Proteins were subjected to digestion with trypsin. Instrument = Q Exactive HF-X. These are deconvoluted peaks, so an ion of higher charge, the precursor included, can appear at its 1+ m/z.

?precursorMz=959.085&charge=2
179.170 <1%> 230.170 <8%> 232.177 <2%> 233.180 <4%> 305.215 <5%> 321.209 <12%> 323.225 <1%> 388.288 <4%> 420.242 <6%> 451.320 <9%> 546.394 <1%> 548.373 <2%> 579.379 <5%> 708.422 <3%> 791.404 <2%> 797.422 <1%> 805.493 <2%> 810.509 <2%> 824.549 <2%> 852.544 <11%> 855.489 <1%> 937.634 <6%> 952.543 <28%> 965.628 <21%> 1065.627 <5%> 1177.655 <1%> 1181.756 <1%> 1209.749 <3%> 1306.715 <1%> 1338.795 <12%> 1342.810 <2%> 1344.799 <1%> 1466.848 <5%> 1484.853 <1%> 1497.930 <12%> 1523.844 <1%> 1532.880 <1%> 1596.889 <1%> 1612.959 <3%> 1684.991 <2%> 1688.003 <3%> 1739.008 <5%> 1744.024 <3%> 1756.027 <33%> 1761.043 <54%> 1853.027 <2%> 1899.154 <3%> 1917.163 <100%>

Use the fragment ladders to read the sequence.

The precursor is at m/z 959.085, its charge is 2+, and its neutral mass is 1916.155 Da.

y ions, from the C-terminus, starting at water plus a proton (19.018):
y1 451.320: +432.302 = K(+304.21)
y2 579.379: +128.059 = Q
y3 708.422: +129.043 = E
y4 855.489: +147.067 = F
y5 952.543: +97.054 = P
y6 1065.627: +113.084 = L/I
y7 1497.930: +432.303 = K(+304.21)
Step from the last y ion to MH+: 419.23 = D with the terminal +304.21

b-ion ladder, read starting at the N-terminus, from a single proton (1.007):
b1 420.242: +419.235 = D with the terminal +304.21
b2 852.544: +432.302 = K(+304.21)
b3 965.628: +113.084 = L/I
b5 1209.749: +244.121 = a gap, perhaps F + P, or L/I + M
b6 1338.795: +129.046 = E
b7 1466.848: +128.053 = Q
Between the last b ion and the whole peptide (MH+ - H2O): 432.30 = K(+304.21)

The spectrum is assigned to [TMTpro]-DK[TMTpro]LPFEQK[TMTpro], calculated mass 1916.155 Da. The masses do not tell L from I, so that choice is not read from the ladders.

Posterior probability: 0.99
Assigned peaks: whole tag (305.215); b1 (420.242); y1 (451.320); y2 (579.379); y3 (708.422); a2 (824.549); b2 (852.544); y4 (855.489); a3 (937.634); y5 (952.543); b3 (965.628); y6 (1065.627); a5 (1181.756); b5 (1209.749); b6 (1338.795); b7 (1466.848); y7 (1497.930); precursor (1917.163)